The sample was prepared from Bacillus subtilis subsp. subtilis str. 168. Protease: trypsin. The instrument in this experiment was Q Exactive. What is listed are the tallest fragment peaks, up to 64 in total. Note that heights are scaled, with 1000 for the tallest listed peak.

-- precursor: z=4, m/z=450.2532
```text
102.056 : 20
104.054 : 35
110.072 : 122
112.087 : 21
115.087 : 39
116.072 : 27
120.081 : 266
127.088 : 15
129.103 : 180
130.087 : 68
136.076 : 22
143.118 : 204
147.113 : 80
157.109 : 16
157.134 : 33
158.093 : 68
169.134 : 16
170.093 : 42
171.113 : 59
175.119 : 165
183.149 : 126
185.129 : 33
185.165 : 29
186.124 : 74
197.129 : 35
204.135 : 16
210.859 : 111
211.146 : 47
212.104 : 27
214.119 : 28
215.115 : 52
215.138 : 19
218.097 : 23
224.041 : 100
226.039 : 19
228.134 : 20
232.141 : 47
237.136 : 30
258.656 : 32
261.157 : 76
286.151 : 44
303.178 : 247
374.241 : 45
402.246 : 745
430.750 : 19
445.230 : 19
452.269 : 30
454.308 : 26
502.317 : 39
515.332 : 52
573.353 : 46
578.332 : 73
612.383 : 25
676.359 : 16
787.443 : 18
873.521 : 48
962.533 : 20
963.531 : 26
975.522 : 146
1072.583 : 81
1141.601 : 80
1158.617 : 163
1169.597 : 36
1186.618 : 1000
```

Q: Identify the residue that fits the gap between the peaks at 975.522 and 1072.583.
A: Here the gap is 97.061, a match for proline (P) with its residue mass of 97.053.

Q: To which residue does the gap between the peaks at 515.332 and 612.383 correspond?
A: Gap 97.051: proline (P), residue mass 97.053.

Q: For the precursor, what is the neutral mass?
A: 1796.984 Da. Working: subtract the proton mass 1.00728 from the m/z, then multiply by 4.

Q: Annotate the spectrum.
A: 175.119 y_1, 232.141 y_2, 303.178 y_3, 402.246 y_4, 515.332 y_5, 612.383 y_6, 502.317 b_4, 573.353 b_5, 430.750 b_7++, 975.522 b_8, 1072.583 b_9, 1186.618 b_10, 157.109 y_1-H2O, 158.093 y_1-NH3, 215.115 y_2-NH3, 286.151 y_3-NH3, 1169.597 b_10-NH3, 1158.617 a_10, 143.118 internal VA-CO, 171.113 internal VA, 183.149 internal PL-CO, 211.146 internal PL, 212.104 internal PN, 228.134 internal VAG, 104.054 immonium M, 112.087 immonium R-NH3, 120.081 immonium F

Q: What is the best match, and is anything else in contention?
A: RVFVAMRDPNPLVAGR
Chance of being right: 0.99

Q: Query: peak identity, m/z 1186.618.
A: At m/z 1186.618 the ion is b_10, which denotes the first 10 residues (RVFVAMRDPN), charge 1+.

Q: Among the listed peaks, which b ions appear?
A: b4, b5, b7, b8, b9 and b10.